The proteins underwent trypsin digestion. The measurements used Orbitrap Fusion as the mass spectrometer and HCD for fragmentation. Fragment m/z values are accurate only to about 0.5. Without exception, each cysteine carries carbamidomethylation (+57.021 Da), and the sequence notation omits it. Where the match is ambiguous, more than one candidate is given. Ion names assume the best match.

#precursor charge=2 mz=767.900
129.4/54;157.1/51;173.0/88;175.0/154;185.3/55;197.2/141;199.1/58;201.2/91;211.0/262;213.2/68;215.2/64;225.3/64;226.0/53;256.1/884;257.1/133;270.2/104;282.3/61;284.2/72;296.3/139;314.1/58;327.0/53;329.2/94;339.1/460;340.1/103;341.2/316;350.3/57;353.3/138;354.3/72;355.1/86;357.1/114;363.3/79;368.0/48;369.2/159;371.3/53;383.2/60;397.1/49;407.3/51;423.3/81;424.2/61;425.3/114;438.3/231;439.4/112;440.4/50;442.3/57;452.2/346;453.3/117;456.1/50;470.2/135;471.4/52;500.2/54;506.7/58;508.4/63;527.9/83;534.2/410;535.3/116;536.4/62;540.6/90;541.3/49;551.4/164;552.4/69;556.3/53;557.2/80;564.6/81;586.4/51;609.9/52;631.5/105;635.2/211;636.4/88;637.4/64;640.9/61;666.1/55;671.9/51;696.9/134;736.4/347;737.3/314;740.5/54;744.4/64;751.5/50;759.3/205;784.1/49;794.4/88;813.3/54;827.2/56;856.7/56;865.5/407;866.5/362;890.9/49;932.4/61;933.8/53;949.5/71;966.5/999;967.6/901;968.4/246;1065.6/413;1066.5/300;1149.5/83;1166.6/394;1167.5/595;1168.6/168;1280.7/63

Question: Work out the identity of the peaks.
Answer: 175.0 (y1), 256.1 (b3), 341.2 (a4), 363.3 (y3), 369.2 (b4), 442.3 (a5), 452.2 (b5-H2O), 453.3 (b5-H2O+i), 470.2 (b5), 471.4 (b5+i), 534.2 (y5), 535.3 (y5+i), 551.4 (b6-H2O), 552.4 (b6-H2O+i), 631.5 (y12-H2O^2), 635.2 (y6), 736.4 (y7), 865.5 (y8), 949.5 (y9-NH3), 966.5 (y9), 1065.6 (y10), 1066.5 (y10+i), 1149.5 (y11-NH3), 1166.6 (y11)

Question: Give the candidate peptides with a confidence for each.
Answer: VGVITVTETTGNGMR
How sure: high

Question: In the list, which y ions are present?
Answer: y1, y3, y5, y6, y7, y8, y9, y10 and y11.